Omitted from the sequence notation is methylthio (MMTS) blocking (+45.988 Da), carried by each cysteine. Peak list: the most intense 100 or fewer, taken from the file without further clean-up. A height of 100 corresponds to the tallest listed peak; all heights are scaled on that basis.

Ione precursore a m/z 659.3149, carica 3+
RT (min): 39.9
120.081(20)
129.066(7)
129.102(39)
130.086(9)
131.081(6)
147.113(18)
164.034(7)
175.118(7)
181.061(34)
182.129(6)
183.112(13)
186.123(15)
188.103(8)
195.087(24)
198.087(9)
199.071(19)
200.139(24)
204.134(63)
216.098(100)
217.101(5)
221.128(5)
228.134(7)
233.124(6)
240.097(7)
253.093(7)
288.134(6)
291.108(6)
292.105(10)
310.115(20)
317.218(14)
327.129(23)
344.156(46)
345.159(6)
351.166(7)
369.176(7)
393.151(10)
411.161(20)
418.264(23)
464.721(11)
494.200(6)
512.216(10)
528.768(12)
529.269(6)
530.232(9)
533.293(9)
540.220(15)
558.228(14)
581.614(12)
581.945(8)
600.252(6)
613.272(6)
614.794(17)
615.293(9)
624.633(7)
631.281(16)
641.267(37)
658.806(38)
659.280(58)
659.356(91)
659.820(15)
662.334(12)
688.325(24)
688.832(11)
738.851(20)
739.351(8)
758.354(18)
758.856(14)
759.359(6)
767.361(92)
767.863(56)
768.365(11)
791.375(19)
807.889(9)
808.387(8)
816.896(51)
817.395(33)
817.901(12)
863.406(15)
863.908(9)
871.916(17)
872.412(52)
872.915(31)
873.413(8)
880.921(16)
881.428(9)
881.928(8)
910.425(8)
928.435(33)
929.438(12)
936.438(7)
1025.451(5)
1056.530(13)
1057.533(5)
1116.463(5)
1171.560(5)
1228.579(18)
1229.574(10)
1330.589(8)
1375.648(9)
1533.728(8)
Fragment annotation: 147.113: y1 +K, 204.134: y2 +G, 317.218: y3 +L, 418.264: y4 +T, 533.293: y5 +D, 662.334: y6 +E, 791.375: y7 +E, 928.435: y8 +H, 464.721: y8^2, 1056.530: y9 +K, 528.768: y9^2, 1171.560: y10 +D, 1228.579: y11 +G, 614.794: y11^2, 1375.648: y12 +F, 688.325: y12^2, 738.851: y13^2 +T, 1533.728: y14 +G, 767.361: y14^2, 816.896: y15^2 +V, 880.921: y16^2 +Q, 216.098: b2 +SQ, 344.156: b3 +Q, 129.102: y1-H2O, 130.086: y1-NH3, 186.123: y2-H2O, 910.425: y8-H2O, 758.354: y14-H2O^2, 807.889: y15-H2O^2, 871.916: y16-H2O^2, 872.412: y16-NH3^2, 936.438: y17-NH3^2, 198.087: b2-H2O, 199.071: b2-NH3, 327.129: b3-NH3, 188.103: a2, 200.139: internal QV-CO, 228.134: internal QV, 120.081: F immonium, 217.101: b2 13C, 345.159: b3 13C, 529.269: y9^2 13C, 615.293: y11^2 13C, 688.832: y12^2 13C, 739.351: y13^2 13C, 758.856: y14-H2O^2 13C, 759.359: y14-H2O^2 13C2, 767.863: y14^2 13C, 768.365: y14^2 13C2, 808.387: y15-H2O^2 13C, 817.395: y15^2 13C, 817.901: y15^2 13C2, 872.915: y16-NH3^2 13C, 873.413: y16-NH3^2 13C2, 881.428: y16^2 13C, 881.928: y16^2 13C2, 929.438: y8 13C, 1057.533: y9 13C, 1229.574: y11 13C
Assignment: SQQVGTFGDKHEEDTLGK
Posterior probability: 99%
Modified residues: none
Elemental formula: C83H130N24O32
Calculated mass: 1974.9283 Da
Error: -2.7 ppm
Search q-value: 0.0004
Protein's organism: Marchantia polymorpha
Observed mass: 1974.923 Da
Termini: one end was not made by the enzyme

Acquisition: The biological source of the sample is Marchantia polymorpha. Peptides were produced with trypsin as the protease. Data were collected with HCD fragmentation on Orbitrap Exploris 480.